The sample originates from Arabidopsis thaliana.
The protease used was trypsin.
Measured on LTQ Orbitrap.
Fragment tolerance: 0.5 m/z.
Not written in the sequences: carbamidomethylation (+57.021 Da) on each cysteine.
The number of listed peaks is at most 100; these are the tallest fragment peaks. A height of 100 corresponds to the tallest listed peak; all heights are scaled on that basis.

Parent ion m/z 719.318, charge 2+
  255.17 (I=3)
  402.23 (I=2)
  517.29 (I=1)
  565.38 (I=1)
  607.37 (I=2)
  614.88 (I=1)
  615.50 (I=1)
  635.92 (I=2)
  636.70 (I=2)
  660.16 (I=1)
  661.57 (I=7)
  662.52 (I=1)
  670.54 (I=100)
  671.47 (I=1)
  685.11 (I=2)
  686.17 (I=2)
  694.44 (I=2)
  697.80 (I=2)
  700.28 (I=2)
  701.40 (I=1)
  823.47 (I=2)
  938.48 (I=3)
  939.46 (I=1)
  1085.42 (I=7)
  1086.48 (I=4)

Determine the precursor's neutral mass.
It is 1436.621 Da, since (m/z − 1.00728) × 2 gives that value.

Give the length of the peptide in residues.
12 residues in total.

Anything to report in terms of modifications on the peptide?
Yes, report phosphorylation on S1.

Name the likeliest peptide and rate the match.
S[Phospho]GKFDEETLGFK (near certain, 99%)

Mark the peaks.
255.17 is b3-H3PO4, 402.23 is b4-H3PO4, 517.29 is b5-H3PO4, 565.38 is y5, 635.92 is y11++, 670.54 is p-H3PO4++, 694.44 is y6, 938.48 is y8, 939.46 is y8 isotope, 1085.42 is y9, 1086.48 is y9 isotope

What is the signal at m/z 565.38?
The peak at m/z 565.38 is y5: the last 5 residues (TLGFK), charge 1+.

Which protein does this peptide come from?
3-ketoacyl-CoA synthase 10 (FDH, Q570B4), residues 149 to 160 (shared; other genes: 1).